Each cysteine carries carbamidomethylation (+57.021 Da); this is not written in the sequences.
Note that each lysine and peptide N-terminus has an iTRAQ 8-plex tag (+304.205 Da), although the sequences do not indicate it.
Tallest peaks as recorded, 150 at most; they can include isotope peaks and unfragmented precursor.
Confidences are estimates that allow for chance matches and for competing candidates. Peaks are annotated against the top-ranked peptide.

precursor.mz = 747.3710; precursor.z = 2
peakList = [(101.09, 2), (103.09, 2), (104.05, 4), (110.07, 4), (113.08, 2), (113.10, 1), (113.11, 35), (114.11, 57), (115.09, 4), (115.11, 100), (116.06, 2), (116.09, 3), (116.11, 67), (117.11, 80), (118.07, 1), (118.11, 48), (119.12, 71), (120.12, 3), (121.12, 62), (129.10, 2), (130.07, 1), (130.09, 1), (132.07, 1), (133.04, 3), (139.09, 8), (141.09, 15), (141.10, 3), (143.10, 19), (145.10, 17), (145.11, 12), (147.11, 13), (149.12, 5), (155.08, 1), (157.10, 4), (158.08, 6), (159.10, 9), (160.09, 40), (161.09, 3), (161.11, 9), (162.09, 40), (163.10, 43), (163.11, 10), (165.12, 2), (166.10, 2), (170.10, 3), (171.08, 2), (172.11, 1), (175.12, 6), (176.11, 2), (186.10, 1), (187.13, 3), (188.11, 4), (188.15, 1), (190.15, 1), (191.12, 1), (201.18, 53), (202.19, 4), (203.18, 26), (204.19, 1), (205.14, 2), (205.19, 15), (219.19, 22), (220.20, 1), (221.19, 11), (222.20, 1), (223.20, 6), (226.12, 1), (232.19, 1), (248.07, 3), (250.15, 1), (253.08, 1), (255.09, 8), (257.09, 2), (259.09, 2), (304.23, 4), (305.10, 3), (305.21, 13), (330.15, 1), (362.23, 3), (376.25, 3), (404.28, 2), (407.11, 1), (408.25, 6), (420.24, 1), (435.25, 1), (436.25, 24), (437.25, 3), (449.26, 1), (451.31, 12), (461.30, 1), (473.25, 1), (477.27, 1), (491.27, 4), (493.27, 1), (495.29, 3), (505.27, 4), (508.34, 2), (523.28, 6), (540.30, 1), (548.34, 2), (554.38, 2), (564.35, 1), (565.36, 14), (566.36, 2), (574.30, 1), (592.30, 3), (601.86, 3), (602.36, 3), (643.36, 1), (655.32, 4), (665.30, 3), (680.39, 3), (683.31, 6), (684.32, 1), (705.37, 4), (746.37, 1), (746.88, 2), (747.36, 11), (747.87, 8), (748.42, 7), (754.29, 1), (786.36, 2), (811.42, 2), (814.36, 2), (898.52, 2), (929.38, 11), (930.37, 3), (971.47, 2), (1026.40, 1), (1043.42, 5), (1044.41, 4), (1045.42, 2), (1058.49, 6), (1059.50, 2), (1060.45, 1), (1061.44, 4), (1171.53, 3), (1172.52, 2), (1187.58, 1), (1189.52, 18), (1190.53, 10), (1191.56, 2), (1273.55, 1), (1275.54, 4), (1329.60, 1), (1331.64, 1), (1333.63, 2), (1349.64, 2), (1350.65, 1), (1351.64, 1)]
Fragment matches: 451.31: y1; 565.36: y2; 680.39: y3; 811.42: y4; 971.47: y5; 1058.49: y6; 436.25: b1; 523.28: b2; 683.31: b3; 814.36: b4; 929.38: b5; 1043.42: b6; 548.34: y2-NH3; 505.27: b2-H2O; 665.30: b3-H2O; 1026.40: b6-NH3; 408.25: a1; 495.29: a2; 655.32: a3; 786.36: a4; 104.05: imm M; 133.04: imm C(cam); 305.21: tag ion; 113.11: reporter; 114.11: reporter; 115.11: reporter; 116.11: reporter; 117.11: reporter; 118.11: reporter; 119.12: reporter; 120.12: reporter; 121.12: reporter; 437.25: b1 iso1; 566.36: y2 iso1; 1059.50: y6 iso1
Putative IDs:
#1 MSCMDNK (confident)
Modified residues: only the fixed ones
Elemental formula: C46[13C]14H104N16[15N]2O19S3
Theoretical neutral mass: 1492.7298 Da
Mass error: -1.6 ppm
Matched intensity: 52%
Protein: Filamin-A (FLNA, P21333)
Stretches of unproven order: none

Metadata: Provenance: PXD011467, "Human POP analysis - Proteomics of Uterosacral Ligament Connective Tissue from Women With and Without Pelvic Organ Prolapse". Species: Homo sapiens. Sample details: material: uterosacral ligament connective tissue. The protein sample was treated with trypsin for digestion. Instrument for these spectra: Q Exactive.